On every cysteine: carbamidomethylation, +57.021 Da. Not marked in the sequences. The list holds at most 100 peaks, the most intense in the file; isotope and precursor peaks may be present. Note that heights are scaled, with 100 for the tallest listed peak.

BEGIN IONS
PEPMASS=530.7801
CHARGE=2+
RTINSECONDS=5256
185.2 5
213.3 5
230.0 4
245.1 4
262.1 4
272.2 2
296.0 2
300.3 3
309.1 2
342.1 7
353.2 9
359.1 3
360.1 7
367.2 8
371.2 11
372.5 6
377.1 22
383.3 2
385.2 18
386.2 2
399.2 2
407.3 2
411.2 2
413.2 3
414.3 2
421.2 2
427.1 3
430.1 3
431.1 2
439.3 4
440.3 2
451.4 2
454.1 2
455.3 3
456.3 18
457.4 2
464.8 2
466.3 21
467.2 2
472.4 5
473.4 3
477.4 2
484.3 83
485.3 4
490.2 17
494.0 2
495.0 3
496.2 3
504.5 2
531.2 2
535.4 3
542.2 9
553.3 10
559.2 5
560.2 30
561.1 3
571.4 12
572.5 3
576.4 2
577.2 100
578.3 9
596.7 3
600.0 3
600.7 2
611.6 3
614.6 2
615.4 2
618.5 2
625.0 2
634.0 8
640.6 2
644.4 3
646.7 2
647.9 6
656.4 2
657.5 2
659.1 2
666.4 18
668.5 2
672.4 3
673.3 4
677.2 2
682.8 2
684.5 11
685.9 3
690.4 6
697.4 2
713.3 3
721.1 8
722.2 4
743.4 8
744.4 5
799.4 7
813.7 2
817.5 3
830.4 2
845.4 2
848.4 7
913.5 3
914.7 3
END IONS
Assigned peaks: 185.2 [a2] | 213.3 [b2] | 245.1 [y2-NH3] | 262.1 [y2] | 300.3 [b3] | 353.2 [b4-H2O] | 359.1 [y3-H2O] | 360.1 [y3-NH3] | 371.2 [b4] | 377.1 [y3] | 456.3 [a5] | 466.3 [b5-H2O] | 467.2 [b5-H2O+i] | 484.3 [b5] | 485.3 [b5+i] | 490.2 [y4] | 553.3 [b6-H2O] | 559.2 [y5-H2O] | 560.2 [y5-NH3] | 561.1 [y5-NH3+i] | 571.4 [b6] | 572.5 [b6+i] | 577.2 [y5] | 578.3 [y5+i] | 666.4 [b7-H2O] | 672.4 [y6-H2O] | 673.3 [y6-NH3] | 684.5 [b7] | 690.4 [y6] | 743.4 [y7-H2O] | 799.4 [b8] | 848.4 [y8] | 913.5 [b9]
Suggested sequence: LVSAISIDNE, 99%
Modified residues: none
Molecular formula: C45H77N11O18
Calculated monoisotopic mass: 1059.5448 Da
Mass error: +0.8 ppm
Explained intensity: 69%
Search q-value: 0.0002

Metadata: Taxonomy: Schizosaccharomyces pombe OY26. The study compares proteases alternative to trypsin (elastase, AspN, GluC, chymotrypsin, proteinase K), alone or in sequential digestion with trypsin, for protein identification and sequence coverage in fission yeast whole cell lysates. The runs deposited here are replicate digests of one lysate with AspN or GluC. Recorded for this sample: strain: oy26; material: whole cell lysate; extract: in-gel digest with GluC. Cleavage enzyme: Glu-C. Instrument: LTQ Orbitrap Elite, CID. The fragment scans are low resolution (about ±0.5 m/z).